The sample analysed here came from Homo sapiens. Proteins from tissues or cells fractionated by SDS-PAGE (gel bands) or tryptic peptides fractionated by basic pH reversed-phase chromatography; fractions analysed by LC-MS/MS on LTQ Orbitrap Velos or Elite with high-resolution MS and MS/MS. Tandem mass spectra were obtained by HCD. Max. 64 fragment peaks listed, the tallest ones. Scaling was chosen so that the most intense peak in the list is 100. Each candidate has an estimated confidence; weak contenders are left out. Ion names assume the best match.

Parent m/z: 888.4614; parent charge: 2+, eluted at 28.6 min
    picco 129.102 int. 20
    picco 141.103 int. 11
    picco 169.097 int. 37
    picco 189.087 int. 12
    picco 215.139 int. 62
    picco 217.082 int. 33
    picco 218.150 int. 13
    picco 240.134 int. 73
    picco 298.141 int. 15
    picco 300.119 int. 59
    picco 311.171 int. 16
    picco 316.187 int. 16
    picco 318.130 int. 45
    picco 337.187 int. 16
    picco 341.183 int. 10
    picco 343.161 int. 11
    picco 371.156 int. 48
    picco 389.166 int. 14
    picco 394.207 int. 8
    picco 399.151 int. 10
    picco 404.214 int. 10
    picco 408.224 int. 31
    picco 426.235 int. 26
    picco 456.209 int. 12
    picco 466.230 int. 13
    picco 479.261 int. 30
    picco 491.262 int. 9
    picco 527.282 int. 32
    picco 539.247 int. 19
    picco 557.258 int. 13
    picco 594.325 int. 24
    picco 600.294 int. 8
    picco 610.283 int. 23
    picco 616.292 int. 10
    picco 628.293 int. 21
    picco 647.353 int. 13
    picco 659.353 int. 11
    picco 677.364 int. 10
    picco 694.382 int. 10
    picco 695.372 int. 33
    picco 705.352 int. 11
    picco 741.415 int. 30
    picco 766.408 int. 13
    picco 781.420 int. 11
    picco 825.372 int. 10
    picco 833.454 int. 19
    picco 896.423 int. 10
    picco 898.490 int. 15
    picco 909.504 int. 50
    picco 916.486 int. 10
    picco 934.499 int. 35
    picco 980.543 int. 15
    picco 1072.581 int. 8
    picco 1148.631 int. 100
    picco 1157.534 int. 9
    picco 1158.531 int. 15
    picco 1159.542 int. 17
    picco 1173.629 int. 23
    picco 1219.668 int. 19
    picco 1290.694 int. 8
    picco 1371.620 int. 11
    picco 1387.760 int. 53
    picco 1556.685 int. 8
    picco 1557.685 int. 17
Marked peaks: 141.103 AP-CO internal | 169.097 AP internal | 189.087 a2 | 215.139 y2 | 217.082 b2 | 240.134 APA internal | 298.141 PAE internal | 300.119 b3-H2O | 311.171 APAA internal | 316.187 y3 | 318.130 b3 | 337.187 PAAP internal | 341.183 TAPA internal | 371.156 b4-H2O | 389.166 b4 | 408.224 PAAPA internal | 426.235 PAEK internal | 466.230 PAPAE internal | 479.261 PAAPAA internal | 527.282 PAEKT internal | 539.247 b6-H2O | 557.258 b6 | 594.325 PAPAEK internal | 600.294 a7 | 610.283 b7-H2O | 628.293 b7 | 694.382 y15^2+ | 741.415 y7 | 909.504 y9 | 980.543 y10 | 1148.631 y12 | 1219.668 y13 | 1290.694 y14 | 1387.760 y15
Assignment: SETAPAAPAAPAPAEKTPV [0.99]
PTMs: none
Chemical formula: C78H126N20O27
Calculated mass: 1774.9101 Da
Mass error: -1.1 ppm
Source protein: Histone H1.4 (H1-4, P10412)
Species: Homo sapiens
Neutral mass: 1774.908 Da
Order taken from the database: S1-E2, P8-A9, P11-A12, P13-K16, P18-V19